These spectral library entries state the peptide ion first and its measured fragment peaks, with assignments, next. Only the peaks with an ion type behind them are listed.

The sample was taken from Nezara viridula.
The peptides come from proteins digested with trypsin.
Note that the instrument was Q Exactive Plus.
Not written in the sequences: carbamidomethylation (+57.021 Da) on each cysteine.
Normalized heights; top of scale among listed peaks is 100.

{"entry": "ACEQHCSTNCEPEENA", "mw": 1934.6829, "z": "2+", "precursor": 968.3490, "data": [[187.072, 4, "y2-NH3"], [199.108, 10, "internal EP-CO"], [204.100, 4, "y2"], [227.103, 37, "internal EP"], [315.131, 6, "y3-H2O"], [333.140, 10, "y3"], [338.136, 5, "internal EPE-H2O"], [356.145, 39, "internal EPE"], [470.187, 18, "internal PEEN"], [471.174, 22, "b4-H2O"], [541.229, 14, "y5-H2O"], [542.216, 20, "y5-NH3"], [559.236, 85, "y5"], [598.240, 4, "a5"], [624.718, 3, "b10++"], [626.236, 11, "b5"], [786.264, 15, "b6"], [873.292, 10, "b7"], [956.334, 4, "b8-H2O"], [957.333, 5, "b8-NH3"], [974.343, 10, "b8"], [1088.398, 17, "b9"], [1248.428, 16, "b10"], [1349.459, 15, "a11"], [1360.447, 13, "b11-NH3"], [1377.465, 100, "b11"], [1603.558, 6, "b13"], [1732.602, 4, "b14"]]}
Probability: 99%